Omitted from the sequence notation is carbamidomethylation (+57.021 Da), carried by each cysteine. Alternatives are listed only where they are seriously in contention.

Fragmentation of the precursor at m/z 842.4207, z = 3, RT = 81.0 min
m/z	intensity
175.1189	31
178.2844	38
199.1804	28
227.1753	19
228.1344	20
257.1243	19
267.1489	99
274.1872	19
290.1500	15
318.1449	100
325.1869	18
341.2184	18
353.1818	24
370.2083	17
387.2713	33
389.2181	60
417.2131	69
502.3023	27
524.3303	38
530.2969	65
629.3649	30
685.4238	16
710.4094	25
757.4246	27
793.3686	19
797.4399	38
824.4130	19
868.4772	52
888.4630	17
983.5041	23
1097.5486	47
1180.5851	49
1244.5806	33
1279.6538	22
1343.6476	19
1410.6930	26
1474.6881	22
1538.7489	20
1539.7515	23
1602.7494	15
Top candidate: FFPGYVLVQMVM(+15.99)NDASWHLVR
How sure: 0.99
Other contenders: none found
Mods: oxidation on M12; Mass error: +0.3 ppm; Share of listed intensity explained: 73%; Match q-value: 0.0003; Measured neutral mass: 2524.240 Da; Order taken from the database: F1-V8
Fragment matches: y1 175.1189, int. VQ 228.1344, a2 267.1489, y2 274.1872, int. PGY 318.1449, int. LVQ 341.2184, y3 387.2713, int. PGYV 417.2131, y4 524.3303, int. PGYVL 530.2969, int. PGYVLV 629.3649, y5 710.4094, y13-NH3^2 793.3686, y6 797.4399, y7 868.4772, y8 983.5041, y9 1097.5486, y20-H2O^2 1180.5851, y10 1244.5806, y11-CH4SO 1279.6538, y11 1343.6476, b12-H2O 1410.6930, y12 1474.6881, y13-CH4SO 1538.7489, y13-CH4SO 13C 1539.7515, y13 1602.7494

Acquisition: The material is from Escherichia coli. Recorded for this sample: run type: fraction series; strain: K12; material: affinity pull-down eluate from cell lysate; genotype: SPA-tagged yacL; treatment: anti-FLAG pull-down, bait YacL; extract: sulfo-SDA crosslinked tryptic peptides, peptide size exclusion fraction; fraction: SEC fraction 07. The protease used was trypsin. The instrument used was Orbitrap Fusion Lumos.